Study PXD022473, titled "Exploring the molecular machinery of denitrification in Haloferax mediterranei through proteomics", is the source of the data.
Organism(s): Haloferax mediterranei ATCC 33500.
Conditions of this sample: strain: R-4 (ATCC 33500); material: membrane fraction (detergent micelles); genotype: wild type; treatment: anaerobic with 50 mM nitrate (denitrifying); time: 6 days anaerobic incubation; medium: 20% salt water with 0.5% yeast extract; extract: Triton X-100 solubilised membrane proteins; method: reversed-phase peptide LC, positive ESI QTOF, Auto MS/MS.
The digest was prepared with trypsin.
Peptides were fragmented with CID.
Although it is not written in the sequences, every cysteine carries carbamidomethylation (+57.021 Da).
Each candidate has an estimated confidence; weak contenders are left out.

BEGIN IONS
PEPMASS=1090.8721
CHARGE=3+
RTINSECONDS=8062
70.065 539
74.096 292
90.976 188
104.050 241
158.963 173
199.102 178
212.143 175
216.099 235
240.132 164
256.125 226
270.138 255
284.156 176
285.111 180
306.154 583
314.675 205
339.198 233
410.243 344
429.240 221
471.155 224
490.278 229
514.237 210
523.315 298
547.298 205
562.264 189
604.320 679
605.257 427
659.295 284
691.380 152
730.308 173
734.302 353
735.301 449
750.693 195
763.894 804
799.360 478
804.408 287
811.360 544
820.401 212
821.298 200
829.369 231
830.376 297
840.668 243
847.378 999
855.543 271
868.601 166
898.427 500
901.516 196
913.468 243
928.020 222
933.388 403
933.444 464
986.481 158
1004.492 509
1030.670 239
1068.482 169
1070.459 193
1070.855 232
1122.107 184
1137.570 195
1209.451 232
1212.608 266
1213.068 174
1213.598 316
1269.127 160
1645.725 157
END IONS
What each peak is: 70.065 immonium P, 104.050 immonium M, 306.154 y2, 339.198 PLQ internal, 490.278 y4, 547.298 y5, 604.320 y6, 605.257 b6, 734.302 b7, 763.894 y15^2, 804.408 y8, 829.369 b8-18, 847.378 b8, 933.444 y9, 986.481 y10-18, 1004.492 y10, 1212.608 y24^2, 1269.127 y25^2, 1645.725 b16
Ranking:
* STMADVEIPEGMVGLDVPLQALAEEAGGAIMR, 0.90
Elemental formula: C139H232N36O48S3 | Calculated monoisotopic mass: 3269.5982 Da | Matched intensity: 40% | Cleavages seen: 12 of 31 | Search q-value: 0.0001 | From protein: 2-oxoglutarate synthase subunit KorA (korA, I3R2X3) | Protein positions: 99-130 | Organism: Haloferax mediterranei | Order taken from the database: S1-V6, P9-D16, P18-L22, E25-A26, A29-I30, M31-R32